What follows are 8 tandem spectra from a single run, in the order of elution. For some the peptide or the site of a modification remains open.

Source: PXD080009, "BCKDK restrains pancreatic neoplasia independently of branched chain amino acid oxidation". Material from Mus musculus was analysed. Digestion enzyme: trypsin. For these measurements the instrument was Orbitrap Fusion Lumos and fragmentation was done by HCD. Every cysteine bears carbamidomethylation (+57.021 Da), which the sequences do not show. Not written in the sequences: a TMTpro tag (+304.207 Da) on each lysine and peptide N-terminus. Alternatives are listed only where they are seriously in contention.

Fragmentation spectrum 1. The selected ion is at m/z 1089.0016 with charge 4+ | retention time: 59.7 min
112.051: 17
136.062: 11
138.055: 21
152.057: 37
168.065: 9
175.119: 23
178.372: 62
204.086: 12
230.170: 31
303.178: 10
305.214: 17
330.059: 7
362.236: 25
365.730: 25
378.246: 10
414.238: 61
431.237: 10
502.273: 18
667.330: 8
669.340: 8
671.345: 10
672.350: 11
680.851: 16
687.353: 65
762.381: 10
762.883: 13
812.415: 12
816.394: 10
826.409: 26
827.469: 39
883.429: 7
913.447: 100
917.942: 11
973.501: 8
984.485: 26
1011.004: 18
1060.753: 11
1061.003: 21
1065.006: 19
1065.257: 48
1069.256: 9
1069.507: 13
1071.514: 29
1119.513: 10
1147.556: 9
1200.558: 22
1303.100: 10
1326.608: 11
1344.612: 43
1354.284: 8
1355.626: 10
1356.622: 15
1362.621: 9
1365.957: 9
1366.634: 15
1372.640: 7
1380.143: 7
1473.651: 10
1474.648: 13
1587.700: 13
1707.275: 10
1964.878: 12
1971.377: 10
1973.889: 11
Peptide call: GPPRNYQQNYQNS[Phospho]ESGEKNEGSESAPEGQAQQR [45%] / GPPRNYQQNYQNSES[Phospho]GEKNEGSESAPEGQAQQR [35%] / GPPRNY[Phospho]QQNYQNSESGEKNEGSESAPEGQAQQR [5%]
Protein match: Y-box-binding protein 1 (Ybx1, P62960) | Protein's organism: Mus musculus
Peak labels for the first candidate:
175.12 y1
303.18 y2
305.21 whole tag
362.24 b1
431.24 y3
502.27 y4
687.35 y6
816.39 y7
913.45 y8
984.49 y9
1071.51 y10
1200.56 y11
1303.10 y22-H3PO4²⁺
1326.61 y13-H2O
1344.61 y13
1473.65 y14
1474.65 y14+i
1587.70 y15

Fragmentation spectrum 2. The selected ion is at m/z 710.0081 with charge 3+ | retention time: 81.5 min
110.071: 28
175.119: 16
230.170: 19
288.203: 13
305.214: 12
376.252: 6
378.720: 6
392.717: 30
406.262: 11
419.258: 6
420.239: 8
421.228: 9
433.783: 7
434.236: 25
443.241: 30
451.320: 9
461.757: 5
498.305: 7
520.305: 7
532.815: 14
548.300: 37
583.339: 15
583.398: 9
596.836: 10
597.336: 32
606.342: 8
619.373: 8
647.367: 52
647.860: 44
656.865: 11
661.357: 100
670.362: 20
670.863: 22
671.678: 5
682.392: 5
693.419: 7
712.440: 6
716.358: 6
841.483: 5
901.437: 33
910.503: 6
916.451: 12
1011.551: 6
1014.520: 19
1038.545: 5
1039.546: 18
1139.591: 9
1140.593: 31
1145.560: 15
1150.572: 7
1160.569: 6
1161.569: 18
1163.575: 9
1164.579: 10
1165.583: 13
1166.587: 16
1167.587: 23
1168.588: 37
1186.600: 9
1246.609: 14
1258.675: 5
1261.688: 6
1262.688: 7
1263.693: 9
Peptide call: NEVHTMLGQS[Phospho]TEEIR [55%] / NEVHTMLGQST[Phospho]EEIR [40%]
Protein match: Apolipoprotein E (Apoe, P08226) | Protein's organism: Mus musculus
Peak labels for the first candidate:
110.07 imm(H)
175.12 y1
288.20 y2
305.21 whole tag
392.72 b4²⁺
419.26 b1
434.24 b5-H2O²⁺
443.24 b5²⁺
520.31 a2
548.30 b2
619.37 a3
647.37 b3
716.36 y6-H3PO4
901.44 y8-H3PO4
1014.52 y9-H3PO4
1145.56 y10-H3PO4
1246.61 y11-H3PO4

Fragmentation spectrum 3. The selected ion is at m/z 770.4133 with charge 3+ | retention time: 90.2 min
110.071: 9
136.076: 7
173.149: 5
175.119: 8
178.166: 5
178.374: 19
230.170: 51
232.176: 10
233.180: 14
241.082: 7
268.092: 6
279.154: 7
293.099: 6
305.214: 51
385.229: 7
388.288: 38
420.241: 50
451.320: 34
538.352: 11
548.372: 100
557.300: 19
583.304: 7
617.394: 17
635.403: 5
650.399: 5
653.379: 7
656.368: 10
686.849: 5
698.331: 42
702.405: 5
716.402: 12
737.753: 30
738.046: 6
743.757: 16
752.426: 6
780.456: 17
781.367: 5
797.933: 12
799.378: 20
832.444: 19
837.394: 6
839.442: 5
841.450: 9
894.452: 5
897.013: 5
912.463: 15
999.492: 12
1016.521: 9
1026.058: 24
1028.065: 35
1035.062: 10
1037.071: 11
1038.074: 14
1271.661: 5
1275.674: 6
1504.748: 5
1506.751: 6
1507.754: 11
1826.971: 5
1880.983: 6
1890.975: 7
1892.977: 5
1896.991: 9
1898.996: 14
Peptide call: DYDTLSKYS[Phospho]PK [99%]
Molecular formula: C83[13C]21H165N16[15N]6O33P | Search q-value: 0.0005 | Protein match: BAR/IMD domain-containing adapter protein 2-like 1 (Baiap2l1, Q9DBJ3) | Protein's organism: Mus musculus
Peak labels:
136.08 imm(Y)
305.21 whole tag
420.24 b1
451.32 y1
548.37 y2
583.30 b2
617.39 y3-H3PO4
650.40 y6-H3PO4²⁺
698.33 b3
716.40 b7²⁺
737.75 p-H3PO4³⁺
780.46 y4-H3PO4
781.37 b4-H2O
797.93 b8²⁺
799.38 b4
832.44 b9-H3PO4²⁺
894.45 b5-H2O
912.46 b5
999.49 b6

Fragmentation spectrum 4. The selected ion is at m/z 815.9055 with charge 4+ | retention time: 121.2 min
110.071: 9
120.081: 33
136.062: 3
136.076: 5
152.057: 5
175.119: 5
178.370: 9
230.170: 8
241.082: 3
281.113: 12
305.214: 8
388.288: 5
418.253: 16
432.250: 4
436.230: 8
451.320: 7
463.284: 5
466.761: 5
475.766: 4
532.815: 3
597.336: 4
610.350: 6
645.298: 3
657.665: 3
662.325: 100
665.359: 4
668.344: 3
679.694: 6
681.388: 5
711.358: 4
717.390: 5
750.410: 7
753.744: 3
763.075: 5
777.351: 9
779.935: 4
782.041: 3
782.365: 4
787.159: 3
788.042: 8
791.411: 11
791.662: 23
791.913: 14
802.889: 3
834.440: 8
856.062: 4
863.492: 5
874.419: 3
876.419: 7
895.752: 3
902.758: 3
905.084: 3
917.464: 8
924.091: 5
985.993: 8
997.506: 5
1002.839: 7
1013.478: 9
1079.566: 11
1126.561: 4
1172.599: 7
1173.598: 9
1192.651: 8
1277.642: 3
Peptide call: GTFAS[Phospho]LSELHCDKLHVDPENFR [95%]
Molecular formula: C128[13C]14H221N34[15N]4O45PS | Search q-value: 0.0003
Peak labels:
110.07 imm(H)
120.08 imm(F)
175.12 y1
305.21 whole tag
436.23 y3
463.28 b2
610.35 b3
645.30 y5-NH3
657.67 y13³⁺
662.33 y5
665.36 b10-H3PO4²⁺
681.39 b4
750.41 b5-H3PO4
777.35 y6
779.94 y10²⁺
791.41 p-H3PO4⁴⁺
791.66 p-H3PO4⁴⁺+i
791.91 p-H3PO4⁴⁺+2i
802.89 b12-H3PO4²⁺
863.49 b6-H3PO4
876.42 y7
917.46 y12²⁺
985.99 y13²⁺
1013.48 y8
1079.57 b8-H3PO4
1126.56 y9
1192.65 b9-H3PO4

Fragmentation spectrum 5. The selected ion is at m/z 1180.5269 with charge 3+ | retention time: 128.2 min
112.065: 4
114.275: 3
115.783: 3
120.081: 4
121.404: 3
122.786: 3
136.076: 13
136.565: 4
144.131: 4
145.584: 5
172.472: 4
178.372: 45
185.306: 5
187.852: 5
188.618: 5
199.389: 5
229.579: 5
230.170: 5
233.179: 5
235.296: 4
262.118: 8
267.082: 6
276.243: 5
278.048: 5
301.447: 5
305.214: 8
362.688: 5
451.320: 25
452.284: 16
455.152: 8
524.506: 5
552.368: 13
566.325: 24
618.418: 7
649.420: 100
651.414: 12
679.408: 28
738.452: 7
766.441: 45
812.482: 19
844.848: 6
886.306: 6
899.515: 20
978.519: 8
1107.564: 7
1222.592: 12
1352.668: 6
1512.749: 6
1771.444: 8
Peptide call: FNISPDEDSSSYSSNS[Phospho]DFNYSYPTK [15%] / FNISPDEDS[Phospho]SSYSSNSDFNYSYPTK [15%] / FNISPDEDSS[Phospho]SYSSNSDFNYSYPTK [15%] / FNISPDEDSSS[Phospho]YSSNSDFNYSYPTK [15%]
Peak labels for the first candidate:
120.08 imm(F)
136.08 imm(Y)
262.12 int FN
305.21 whole tag
451.32 y1
452.28 b1
552.37 y2
566.33 b2
649.42 y3
651.41 a3
679.41 b3
738.45 a4
766.44 b4
812.48 y4
899.52 y5
978.52 b6
1107.56 b7
1222.59 b8

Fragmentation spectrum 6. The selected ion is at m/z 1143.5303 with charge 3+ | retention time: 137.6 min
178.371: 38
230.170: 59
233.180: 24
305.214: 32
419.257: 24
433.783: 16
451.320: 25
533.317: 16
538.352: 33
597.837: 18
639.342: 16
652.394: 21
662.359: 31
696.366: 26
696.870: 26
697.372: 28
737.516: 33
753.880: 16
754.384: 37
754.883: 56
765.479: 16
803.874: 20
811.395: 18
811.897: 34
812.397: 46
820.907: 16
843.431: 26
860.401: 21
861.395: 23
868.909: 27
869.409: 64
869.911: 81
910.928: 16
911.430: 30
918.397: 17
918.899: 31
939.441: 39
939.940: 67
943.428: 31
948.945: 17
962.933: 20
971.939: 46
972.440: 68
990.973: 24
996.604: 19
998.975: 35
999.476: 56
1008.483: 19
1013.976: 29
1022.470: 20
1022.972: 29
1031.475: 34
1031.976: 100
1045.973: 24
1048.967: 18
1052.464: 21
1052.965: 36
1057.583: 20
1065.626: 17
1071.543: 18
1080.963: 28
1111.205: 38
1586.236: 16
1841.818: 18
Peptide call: NGYGFVEFEDS[Phospho]RDADDAVYELNSK [80%] / NGYGFVEFEDSRDADDAVY[Phospho]ELNSK [10%]
Protein match: Serine/arginine-rich splicing factor 6 (Srsf6, Q3TWW8) | Protein's organism: Mus musculus
Peak labels for the first candidate:
305.21 whole tag
419.26 b1
451.32 y1
538.35 y2
639.34 b3
652.39 y3
696.37 b4
765.48 y4
843.43 b5
1052.46 b16-H3PO4²⁺
1052.97 b16-H3PO4²⁺+i
1057.58 y6
1071.54 b7

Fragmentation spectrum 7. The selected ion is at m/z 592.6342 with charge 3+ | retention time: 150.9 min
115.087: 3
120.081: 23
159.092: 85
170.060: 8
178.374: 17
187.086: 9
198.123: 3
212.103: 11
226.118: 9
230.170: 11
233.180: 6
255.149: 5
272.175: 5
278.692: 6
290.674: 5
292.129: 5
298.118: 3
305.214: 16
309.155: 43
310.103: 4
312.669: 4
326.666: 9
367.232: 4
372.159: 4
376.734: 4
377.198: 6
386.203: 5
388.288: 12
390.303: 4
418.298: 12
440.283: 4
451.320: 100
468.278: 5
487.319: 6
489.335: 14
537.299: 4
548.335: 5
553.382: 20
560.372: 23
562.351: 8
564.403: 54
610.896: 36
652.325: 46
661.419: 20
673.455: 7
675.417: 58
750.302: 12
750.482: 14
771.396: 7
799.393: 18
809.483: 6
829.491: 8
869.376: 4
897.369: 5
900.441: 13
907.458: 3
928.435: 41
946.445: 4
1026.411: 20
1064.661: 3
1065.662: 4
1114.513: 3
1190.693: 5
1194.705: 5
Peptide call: YS[Phospho]DFEWLK [99%]
Molecular formula: C69[13C]14H121N12[15N]4O24P | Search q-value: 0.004 | Protein match: Sorting nexin-12 (Snx12, O70493) | Protein's organism: Mus musculus
Peak labels:
120.08 imm(F)
159.09 imm(W)
305.21 whole tag
367.23 y3-NH3²⁺
440.28 a1
451.32 y1
468.28 b1
537.30 b2-H3PO4
564.40 y2
652.33 b3-H3PO4
750.30 b3
750.48 y3
799.39 b4-H3PO4
869.38 a4
897.37 b4
928.44 b5-H3PO4
1026.41 b5
1114.51 b6-H3PO4

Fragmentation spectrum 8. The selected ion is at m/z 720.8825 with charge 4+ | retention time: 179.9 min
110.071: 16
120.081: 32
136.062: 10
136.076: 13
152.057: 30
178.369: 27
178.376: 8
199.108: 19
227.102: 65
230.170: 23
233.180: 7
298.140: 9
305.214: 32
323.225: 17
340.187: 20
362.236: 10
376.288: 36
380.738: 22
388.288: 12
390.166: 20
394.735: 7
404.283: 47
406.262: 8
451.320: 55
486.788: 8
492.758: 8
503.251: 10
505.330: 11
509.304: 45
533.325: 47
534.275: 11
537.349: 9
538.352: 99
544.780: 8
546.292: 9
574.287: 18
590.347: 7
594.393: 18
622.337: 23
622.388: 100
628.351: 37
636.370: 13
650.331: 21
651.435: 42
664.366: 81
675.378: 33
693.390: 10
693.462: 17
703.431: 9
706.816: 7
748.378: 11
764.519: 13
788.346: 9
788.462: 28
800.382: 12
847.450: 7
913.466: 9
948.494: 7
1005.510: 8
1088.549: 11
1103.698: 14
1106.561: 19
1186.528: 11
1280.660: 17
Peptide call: TWT[Phospho]LCGTPEYLAPEIILSK [95%]
Molecular formula: C117[13C]14H209N24[15N]4O39PS
Peak labels:
136.08 imm(Y)
298.14 int APE
305.21 whole tag
340.19 int PEI
390.17 int PEY
406.26 b1
451.32 y1
503.25 int PEYL
538.35 y2
574.29 int PEYLA
651.44 y3
675.38 b3-H3PO4
764.52 y4
788.46 b4-H3PO4
948.49 b5-H3PO4
1005.51 b6-H3PO4
1103.70 y7
1106.56 b7-H3PO4
1186.53 b7-H2O